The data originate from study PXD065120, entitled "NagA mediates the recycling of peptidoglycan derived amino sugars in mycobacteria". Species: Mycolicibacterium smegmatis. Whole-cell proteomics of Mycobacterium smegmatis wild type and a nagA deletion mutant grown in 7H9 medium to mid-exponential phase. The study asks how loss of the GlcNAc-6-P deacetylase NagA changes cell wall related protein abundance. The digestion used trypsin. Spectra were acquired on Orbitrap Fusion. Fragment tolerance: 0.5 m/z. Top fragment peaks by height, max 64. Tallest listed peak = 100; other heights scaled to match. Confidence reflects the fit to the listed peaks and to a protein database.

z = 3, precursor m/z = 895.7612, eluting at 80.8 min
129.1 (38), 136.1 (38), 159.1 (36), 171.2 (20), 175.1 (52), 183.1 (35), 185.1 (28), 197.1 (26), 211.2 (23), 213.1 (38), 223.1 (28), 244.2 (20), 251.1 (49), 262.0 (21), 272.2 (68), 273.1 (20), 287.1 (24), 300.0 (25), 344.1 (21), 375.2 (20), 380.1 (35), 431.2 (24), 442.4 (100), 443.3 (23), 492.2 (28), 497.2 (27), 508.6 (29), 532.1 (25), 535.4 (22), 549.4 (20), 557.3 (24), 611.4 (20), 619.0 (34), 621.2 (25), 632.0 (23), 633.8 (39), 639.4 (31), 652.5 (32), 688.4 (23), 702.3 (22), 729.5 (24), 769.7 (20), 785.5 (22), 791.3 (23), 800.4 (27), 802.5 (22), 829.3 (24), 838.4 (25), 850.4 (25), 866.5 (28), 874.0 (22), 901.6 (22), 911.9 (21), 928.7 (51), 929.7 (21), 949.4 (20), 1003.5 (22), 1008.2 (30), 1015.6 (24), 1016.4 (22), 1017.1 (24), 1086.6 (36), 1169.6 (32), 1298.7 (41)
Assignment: QEWTHTDVTAPVYAASQGWDPVAR (0.90)
Monoisotopic mass: 2684.2619 Da | Share of listed intensity explained: 28% | Bonds covered: 9 of 23 | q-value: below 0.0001 | Source protein: asparagine synthase (glutamine-hydrolyzing) (asnB, A0R058) | Taxon: Mycolicibacterium smegmatis
Peak assignments:
| m/z | ion |
|---|---|
| 442.4 | y4 |
| 175.1 | y1 |
| 928.7 | y8 |
| 633.8 | b11^2+ |
| 136.1 | immonium Y |
| 1086.6 | y10 |
| 159.1 | immonium W |
| 1169.6 | b10 |
| 800.4 | y7 |
| 557.3 | y5 |
| 1015.6 | y9 |
| 443.3 | y4 isotope |
| 785.5 | y15-18^2+ |
| 929.7 | y8 isotope |